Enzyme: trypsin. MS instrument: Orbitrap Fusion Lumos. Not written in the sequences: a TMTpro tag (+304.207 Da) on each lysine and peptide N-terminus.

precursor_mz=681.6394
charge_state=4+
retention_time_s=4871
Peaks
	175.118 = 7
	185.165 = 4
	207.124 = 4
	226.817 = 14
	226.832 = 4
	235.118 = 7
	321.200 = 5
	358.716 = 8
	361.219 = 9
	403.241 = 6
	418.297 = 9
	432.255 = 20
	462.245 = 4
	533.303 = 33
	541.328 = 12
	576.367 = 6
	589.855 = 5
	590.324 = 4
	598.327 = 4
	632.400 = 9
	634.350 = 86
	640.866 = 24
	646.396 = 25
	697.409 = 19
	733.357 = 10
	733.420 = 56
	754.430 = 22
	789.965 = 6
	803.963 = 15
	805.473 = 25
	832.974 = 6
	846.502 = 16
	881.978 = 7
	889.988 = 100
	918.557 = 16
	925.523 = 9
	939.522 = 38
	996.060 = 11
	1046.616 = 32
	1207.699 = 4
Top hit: IGTTGAIQPHINVGDVLVTTASVR (almost certain)
Modifications: only the fixed ones
Formula: C113[13C]7H204N32[15N]2O37
Calculated mass: 2722.5302 Da
Precursor mass error: -0.6 ppm
Explained intensity: 80%
Bond coverage: 17 of 23
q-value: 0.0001
Order not fixed by the main ion series: G2-T3, T4-A6, P9-H10, G14-D15, S22-V23
Peak assignments:
y1 175.118
y3 361.219
y4 432.255
y5 533.303
y6 634.350
y7 733.420
y8 846.502
b1 418.297
b3 576.367
b6 805.473
b7 918.557
b8 1046.616
b10²⁺ 640.866
b11²⁺ 697.409
b12²⁺ 754.430
b13²⁺ 803.963
b15²⁺ 889.988
b16²⁺ 939.522
b17²⁺ 996.060
internal-PH-CO 207.124
internal-PH 235.118
internal-PHIN 462.245